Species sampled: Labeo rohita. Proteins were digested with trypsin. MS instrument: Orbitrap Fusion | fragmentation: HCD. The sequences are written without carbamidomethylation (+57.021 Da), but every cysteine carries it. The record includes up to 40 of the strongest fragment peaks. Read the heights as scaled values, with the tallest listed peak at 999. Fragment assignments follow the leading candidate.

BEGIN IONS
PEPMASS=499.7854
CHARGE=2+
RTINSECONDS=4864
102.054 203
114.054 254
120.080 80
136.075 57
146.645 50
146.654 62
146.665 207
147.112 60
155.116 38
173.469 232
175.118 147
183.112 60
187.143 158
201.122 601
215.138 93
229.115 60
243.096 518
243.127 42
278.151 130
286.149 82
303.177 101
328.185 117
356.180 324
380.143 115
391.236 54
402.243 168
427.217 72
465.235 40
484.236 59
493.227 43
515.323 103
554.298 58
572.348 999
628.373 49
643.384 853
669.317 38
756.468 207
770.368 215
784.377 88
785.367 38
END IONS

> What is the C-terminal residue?
The residue is arginine (R).

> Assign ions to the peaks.
  175.118 y1 +R
  572.348 y5
  643.384 y6 +A
  756.468 y7 +L
  243.096 b2 +[Acetyl]-EA
  356.180 b3 +L
  427.217 b4 +A
  328.185 a3
  102.054 imm(E)

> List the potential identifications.
- [Acetyl]-EALAIQGVR | almost certain

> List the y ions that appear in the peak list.
y1, y5, y6 and y7.